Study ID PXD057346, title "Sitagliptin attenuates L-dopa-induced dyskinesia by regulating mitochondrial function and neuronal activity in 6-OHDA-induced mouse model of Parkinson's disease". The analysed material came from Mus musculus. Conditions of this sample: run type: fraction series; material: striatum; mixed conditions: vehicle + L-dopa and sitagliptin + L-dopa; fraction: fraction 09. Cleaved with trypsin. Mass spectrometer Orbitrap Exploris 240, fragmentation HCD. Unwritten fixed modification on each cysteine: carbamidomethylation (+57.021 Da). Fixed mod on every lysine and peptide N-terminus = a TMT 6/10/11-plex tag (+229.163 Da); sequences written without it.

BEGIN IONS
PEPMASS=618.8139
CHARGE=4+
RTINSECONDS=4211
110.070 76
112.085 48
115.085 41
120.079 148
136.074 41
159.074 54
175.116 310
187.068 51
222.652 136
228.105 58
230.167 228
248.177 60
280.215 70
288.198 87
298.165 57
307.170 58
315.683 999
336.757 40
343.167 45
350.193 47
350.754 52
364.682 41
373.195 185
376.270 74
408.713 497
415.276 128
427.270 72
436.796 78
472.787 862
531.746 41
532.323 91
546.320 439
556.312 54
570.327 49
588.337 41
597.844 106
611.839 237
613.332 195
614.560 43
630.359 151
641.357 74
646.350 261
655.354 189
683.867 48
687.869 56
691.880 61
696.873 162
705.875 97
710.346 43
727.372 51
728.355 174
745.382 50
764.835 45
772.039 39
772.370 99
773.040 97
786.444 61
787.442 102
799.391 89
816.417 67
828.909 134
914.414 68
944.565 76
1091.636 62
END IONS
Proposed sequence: KLEDFMSTMDAN[+0.9840]GERIR, almost certain
Modified residues: deamidation on N12
Theoretical neutral mass: 2471.2554 Da
Share of listed intensity explained: 81%
Bonds covered: 13 of 16
Observed mass: 2471.226 Da
Residues the ladder does not order: K1-L2, M9-D10, G13-E14
Fragment ions: 112.09 is immonium R-NH3, 120.08 is immonium F, 159.07 is int(DA-CO), 175.12 is y1, 187.07 is int(DA), 222.65 is y3²⁺, 230.17 is intact tag, 288.20 is y2, 307.17 is y5-NH3²⁺, 315.68 is y5²⁺, 343.17 is int(GER), 350.75 is b2²⁺, 364.68 is y6-NH3²⁺, 373.20 is y6²⁺, 408.71 is y7²⁺, 415.28 is b3²⁺, 427.27 is y3-NH3, 472.79 is b4²⁺, 531.75 is y9²⁺, 546.32 is b5²⁺, 556.31 is y4-NH3, 611.84 is b6²⁺, 613.33 is y5-NH3, 614.56 is parent-NH3⁴⁺, 630.36 is y5, 646.35 is b7-H2O²⁺, 655.35 is b7²⁺, 696.87 is b8-H2O²⁺, 705.88 is b8²⁺, 727.37 is y6-H2O, 728.36 is y6-NH3, 745.38 is y6, 764.84 is y13²⁺, 799.39 is y7-NH3, 816.42 is y7, 828.91 is b10²⁺, 914.41 is y8-NH3, 944.57 is b4, 1091.64 is b5